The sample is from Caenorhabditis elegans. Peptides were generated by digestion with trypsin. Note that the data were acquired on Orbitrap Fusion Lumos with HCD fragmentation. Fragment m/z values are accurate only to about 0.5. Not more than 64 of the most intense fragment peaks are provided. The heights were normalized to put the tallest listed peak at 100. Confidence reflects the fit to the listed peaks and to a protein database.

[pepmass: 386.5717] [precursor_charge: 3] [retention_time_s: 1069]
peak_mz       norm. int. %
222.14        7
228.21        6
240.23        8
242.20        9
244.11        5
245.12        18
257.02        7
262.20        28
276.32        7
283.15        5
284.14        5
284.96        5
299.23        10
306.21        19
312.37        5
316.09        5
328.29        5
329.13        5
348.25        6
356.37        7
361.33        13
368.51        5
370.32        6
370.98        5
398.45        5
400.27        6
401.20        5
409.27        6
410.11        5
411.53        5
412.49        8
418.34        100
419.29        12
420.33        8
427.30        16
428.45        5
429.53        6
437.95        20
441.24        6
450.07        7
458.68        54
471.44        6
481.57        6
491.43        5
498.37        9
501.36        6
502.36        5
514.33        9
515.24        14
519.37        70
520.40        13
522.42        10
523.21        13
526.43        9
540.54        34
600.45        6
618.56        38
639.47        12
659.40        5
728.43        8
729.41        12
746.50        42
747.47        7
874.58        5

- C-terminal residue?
  Arginine, written R.

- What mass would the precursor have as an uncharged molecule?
  It is 1156.693 Da, since (m/z − 1.00728) × 3 gives that value.

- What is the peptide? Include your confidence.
  1) LGLKQVTGVSR (confidence 0.99)

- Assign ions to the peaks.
  - 245.12: y2-NH3
- 262.20: y2
- 361.33: y3
- 370.98: b7++
- 400.27: y4-H2O
- 412.49: b4
- 418.34: y4
- 419.29: y4 isotope
- 437.95: y8++
- 501.36: y5-H2O
- 519.37: y5
- 520.40: y5 isotope
- 522.42: b5-H2O
- 523.21: y10++
- 540.54: b5
- 600.45: y6-H2O
- 618.56: y6
- 639.47: b6
- 746.50: y7
- 747.47: y7 isotope
- 874.58: y8

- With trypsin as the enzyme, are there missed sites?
  1, after K4.

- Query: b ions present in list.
  b4, b5, b6 and b7.

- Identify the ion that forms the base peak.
  The peak at m/z 418.34 is y4: the last 4 residues (GVSR), charge 1+.

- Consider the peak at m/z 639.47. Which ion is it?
  For m/z 639.47, the assignment is b6: the first 6 residues (LGLKQV), charge 1+.